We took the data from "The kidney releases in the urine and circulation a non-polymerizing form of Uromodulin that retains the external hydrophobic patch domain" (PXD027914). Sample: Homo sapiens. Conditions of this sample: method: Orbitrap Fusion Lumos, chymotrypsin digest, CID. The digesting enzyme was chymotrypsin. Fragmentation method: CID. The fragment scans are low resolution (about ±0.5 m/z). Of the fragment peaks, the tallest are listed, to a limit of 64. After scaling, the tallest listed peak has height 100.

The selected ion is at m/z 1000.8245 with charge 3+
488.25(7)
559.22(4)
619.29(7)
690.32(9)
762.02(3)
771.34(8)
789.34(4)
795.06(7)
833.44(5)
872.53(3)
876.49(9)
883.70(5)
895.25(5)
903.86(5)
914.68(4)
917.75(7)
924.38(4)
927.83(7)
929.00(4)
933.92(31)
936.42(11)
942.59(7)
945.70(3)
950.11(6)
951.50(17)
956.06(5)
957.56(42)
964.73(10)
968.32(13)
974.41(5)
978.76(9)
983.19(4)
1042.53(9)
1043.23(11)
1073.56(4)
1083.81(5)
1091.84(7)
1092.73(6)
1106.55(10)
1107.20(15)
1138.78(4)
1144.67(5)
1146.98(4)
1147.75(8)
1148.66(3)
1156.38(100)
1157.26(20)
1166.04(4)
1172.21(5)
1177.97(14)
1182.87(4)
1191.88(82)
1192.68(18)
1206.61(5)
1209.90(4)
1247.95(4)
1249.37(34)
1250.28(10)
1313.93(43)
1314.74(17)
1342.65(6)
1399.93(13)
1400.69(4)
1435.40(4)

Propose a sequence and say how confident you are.
VLEKISGQEVNEAAC[Carbamidomethyl]DIARQVADEGDAL (0.99)

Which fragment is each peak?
{"619.29": "y6", "690.32": "y7", "789.34": "y8", "1144.67": "y11", "1166.04": "y22^2+", "872.53": "b16^2+", "964.73": "b18^2+", "1042.53": "b19^2+", "1106.55": "b20^2+", "1156.38": "b21^2+", "1191.88": "b22^2+", "1249.37": "b23^2+", "1313.93": "b24^2+", "876.49": "b24^3+", "1399.93": "b26^2+", "933.92": "b26^3+", "1435.40": "b27^2+", "957.56": "b27^3+"}